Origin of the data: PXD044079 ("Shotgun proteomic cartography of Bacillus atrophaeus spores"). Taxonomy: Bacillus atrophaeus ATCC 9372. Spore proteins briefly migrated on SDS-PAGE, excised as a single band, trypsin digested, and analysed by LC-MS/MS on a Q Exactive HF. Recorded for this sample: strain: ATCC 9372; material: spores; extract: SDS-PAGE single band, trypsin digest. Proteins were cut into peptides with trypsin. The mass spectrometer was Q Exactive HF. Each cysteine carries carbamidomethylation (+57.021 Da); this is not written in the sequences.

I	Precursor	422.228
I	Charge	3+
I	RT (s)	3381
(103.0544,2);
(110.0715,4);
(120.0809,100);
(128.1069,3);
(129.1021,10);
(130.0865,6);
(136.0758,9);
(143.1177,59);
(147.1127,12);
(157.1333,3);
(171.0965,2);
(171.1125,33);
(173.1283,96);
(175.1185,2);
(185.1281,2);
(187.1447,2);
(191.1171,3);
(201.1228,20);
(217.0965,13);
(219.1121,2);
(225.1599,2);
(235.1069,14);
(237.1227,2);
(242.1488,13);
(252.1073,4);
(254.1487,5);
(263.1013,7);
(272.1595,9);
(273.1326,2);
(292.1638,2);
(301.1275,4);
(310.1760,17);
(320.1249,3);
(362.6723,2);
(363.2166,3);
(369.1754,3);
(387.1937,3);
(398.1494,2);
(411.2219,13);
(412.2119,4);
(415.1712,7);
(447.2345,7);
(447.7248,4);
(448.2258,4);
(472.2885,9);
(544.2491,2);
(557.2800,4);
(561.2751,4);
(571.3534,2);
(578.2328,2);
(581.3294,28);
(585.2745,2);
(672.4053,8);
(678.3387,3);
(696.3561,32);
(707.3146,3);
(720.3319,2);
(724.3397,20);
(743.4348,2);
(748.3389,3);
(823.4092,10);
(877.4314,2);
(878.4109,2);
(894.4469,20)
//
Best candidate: SLAVAVYNHYK
Probability correct: 99%
Molecular formula: C59H89N15O16
Backbone bonds with an ion: 9 of 10
Protein's organism: Bacillus atrophaeus
Ions assigned: immonium H = 110.0715 | y1-H2O = 129.1021 | y1-NH3 = 130.0865 | immonium Y = 136.0758 | y1 = 147.1127 | a2 = 173.1283 | b2 = 201.1228 | int AVA = 242.1488 | b3-H2O = 254.1487 | b3 = 272.1595 | y2-H2O = 292.1638 | y2 = 310.1760 | y5++ = 362.6723 | y6++ = 412.2119 | int YNH = 415.1712 | y3 = 447.2345 | y7++ = 447.7248 | y7++ M+1 = 448.2258 | y4-NH3 = 544.2491 | y4 = 561.2751 | int YNHY = 578.2328 | y5-NH3 = 707.3146 | y5 = 724.3397 | y6 = 823.4092 | y7 = 894.4469